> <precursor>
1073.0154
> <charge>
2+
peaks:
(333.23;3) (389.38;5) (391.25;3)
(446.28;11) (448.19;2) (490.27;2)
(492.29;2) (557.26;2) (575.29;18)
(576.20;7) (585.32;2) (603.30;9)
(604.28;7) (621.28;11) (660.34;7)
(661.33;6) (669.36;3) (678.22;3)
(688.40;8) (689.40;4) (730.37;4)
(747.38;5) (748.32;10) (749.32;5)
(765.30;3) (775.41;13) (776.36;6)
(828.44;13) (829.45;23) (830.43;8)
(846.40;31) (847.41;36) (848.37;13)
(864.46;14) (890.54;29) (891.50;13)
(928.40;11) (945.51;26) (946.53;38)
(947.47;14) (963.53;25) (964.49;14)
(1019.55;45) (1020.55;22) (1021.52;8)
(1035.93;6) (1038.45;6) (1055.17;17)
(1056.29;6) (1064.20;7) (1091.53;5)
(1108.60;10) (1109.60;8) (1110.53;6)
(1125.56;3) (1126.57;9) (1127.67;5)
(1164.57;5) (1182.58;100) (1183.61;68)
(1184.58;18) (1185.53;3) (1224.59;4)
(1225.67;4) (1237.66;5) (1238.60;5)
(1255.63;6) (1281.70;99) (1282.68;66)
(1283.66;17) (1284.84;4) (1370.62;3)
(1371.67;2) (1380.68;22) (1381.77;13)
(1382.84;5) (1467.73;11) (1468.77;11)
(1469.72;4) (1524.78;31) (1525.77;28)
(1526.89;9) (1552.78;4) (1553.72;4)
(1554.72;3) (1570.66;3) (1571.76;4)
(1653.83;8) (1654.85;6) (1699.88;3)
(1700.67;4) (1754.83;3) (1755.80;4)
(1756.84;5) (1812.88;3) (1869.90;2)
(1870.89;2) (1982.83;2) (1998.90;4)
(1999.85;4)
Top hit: IYNTEGSVVYEDSLELE[Carbamidomethyl]K, probability 60%; alternatively IYNTEGSVVYEDSLE[Carbamidomethyl]LEK, probability 30%
Protein: Transcription regulatory protein SNF2 (SNF2, P22082)
Location: 1629-1646
Taxon: Saccharomyces cerevisiae
Precursor neutral mass: 2144.016 Da
Peak identities, taking the likeliest candidate:
ion	m/z
y2	333.23
y3	446.28
y4	575.29
y5	688.40
y6	775.41
y7	890.54
y8	1019.55
y9	1182.58
y10	1281.70
y11	1380.68
y12	1467.73
y13	1524.78
y14	1653.83
y15	1754.83
b3	391.25
b4	492.29
b5	621.28
b6	678.22
b7	765.30
b8	864.46
b9	963.53
b10	1126.57
b11	1255.63
b12	1370.62
b14	1570.66
b15	1699.88
b16	1812.88
b17	1998.90
y4-H2O	557.26
y9-H2O	1164.57
b5-H2O	603.30
b6-H2O	660.34
b7-H2O	747.38
b7-NH3	748.32
b8-H2O	846.40
b8-NH3	847.41
b9-H2O	945.51
b9-NH3	946.53
b10-H2O	1108.60
b11-H2O	1237.66
b14-H2O	1552.78
b14-NH3	1553.72
parent-H2O^2+	1064.20
y4 isotope	576.20
y5 isotope	689.40
b7-NH3 isotope	749.32
y6 isotope	776.36
b8-NH3 isotope	848.37
y7 isotope	891.50
b9-NH3 isotope	947.47
b9 isotope	964.49
y8 isotope	1020.55
b10 isotope	1127.67
y9 isotope	1183.61
y10 isotope	1282.68
b12 isotope	1371.67
y11 isotope	1381.77
y12 isotope	1468.77
y13 isotope	1525.77
b14-NH3 isotope	1554.72
y14 isotope	1654.85
b17 isotope	1999.85

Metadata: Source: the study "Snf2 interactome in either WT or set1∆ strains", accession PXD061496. Derived from Saccharomyces cerevisiae. The sample: material: Snf2-GFP affinity purification; extract: GFP nanobody pull-down, in-gel trypsin digest. The protease used was trypsin. Acquisition was done on Orbitrap Fusion. Low-resolution MS/MS; allow 0.5 m/z on fragment masses.